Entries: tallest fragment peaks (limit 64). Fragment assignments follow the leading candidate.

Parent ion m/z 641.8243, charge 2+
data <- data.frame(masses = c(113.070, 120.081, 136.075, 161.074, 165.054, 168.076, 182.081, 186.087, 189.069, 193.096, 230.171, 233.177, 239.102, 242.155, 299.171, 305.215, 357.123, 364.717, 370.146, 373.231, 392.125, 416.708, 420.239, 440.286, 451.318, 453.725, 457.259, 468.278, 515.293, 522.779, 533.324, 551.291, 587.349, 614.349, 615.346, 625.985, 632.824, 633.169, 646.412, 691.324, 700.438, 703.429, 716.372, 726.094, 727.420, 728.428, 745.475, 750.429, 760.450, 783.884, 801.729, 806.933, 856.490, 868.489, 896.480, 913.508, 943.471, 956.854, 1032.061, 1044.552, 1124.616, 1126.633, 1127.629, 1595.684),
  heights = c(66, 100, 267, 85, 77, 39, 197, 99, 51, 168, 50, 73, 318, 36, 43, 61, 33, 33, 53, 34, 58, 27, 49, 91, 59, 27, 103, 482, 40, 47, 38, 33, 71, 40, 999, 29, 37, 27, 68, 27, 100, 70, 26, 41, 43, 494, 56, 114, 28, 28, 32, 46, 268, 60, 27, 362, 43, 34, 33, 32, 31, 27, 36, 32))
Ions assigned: [(182.081, "y1"), (239.102, "y2"), (370.146, "y3"), (468.278, "b1"), (615.346, "b2"), (728.428, "b3"), (856.490, "b4"), (913.508, "b5"), (1044.552, "b6"), (896.480, "b5-NH3"), (440.286, "a1"), (587.349, "a2"), (700.438, "a3"), (632.824, "parent-H2O²⁺"), (161.074, "int(GM-CO)"), (186.087, "int(QG)"), (189.069, "int(GM)"), (299.171, "int(LQG)"), (120.081, "imm F"), (136.075, "imm Y"), (305.215, "intact tag")]
Interpretation: (tmtpro)-YFLQGMGY (prob. 0.99)
Modified residues: a TMTpro tag on the N-terminus; Molecular formula: C55[13C]7H88N10[15N]2O15S; Monoisotopic mass: 1281.6388 Da; Error: -3.7 ppm; Bond coverage: 7 of 7; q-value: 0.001; Precursor neutral mass: 1281.634 Da; Residues whose order the peaks leave open: none

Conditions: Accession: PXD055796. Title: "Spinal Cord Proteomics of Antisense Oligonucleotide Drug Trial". Organism of origin: Homo sapiens. The proteins had been digested by trypsin. Which instrument and fragmentation? Orbitrap Astral and HCD.